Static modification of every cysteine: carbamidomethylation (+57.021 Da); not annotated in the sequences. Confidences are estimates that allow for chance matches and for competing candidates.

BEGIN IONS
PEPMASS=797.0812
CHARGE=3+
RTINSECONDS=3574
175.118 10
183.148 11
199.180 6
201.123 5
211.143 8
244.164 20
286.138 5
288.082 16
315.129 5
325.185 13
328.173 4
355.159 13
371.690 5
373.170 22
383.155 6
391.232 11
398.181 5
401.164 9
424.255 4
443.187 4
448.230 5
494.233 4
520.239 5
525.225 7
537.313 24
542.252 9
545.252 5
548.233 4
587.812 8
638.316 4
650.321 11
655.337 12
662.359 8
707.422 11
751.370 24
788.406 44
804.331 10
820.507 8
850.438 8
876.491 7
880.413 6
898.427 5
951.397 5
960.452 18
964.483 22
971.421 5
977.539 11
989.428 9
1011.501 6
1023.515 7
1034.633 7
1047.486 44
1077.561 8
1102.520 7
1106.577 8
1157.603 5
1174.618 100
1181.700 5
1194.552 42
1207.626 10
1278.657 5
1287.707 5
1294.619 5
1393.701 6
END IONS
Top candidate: QDAQVISSCIIPINVTGVGFDR
Conf.: confident
Lower-ranked matches: nothing close
Calculated mass: 2388.2107 Da; Cleavages seen: 14 of 21; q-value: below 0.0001
Peak annotations: 175.12 = y(1); 315.13 = b(3); 325.19 = int. PIN; 424.26 = int. PINV; 443.19 = b(4); 494.23 = y(4); 525.23 = b(5)-NH3; 542.25 = b(5); 587.81 = y(11)²⁺; 638.32 = b(6)-NH3; 650.32 = y(6); 655.34 = b(6); 751.37 = y(7); 850.44 = y(8); 964.48 = y(9); 971.42 = b(9)-H2O; 989.43 = b(9); 1077.56 = y(10); 1102.52 = b(10); 1174.62 = y(11); 1287.71 = y(12)
Probable second peptide in the scan: LLGQFTLIGIPPAPR, charge 2, m/z 796.98; its peaks: 537.31 = y(5); 707.42 = y(7); 1034.63 = y(10); 1181.70 = y(11)

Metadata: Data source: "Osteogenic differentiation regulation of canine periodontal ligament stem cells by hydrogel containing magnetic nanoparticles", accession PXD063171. The sample derives from Canis lupus lupus. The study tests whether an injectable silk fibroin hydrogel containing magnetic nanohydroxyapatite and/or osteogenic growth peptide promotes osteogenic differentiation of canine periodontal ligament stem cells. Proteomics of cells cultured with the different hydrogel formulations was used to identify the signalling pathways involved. Recorded for this sample: material: periodontal ligament stem cells. Proteins were subjected to digestion with trypsin. The measurements were made on Q Exactive.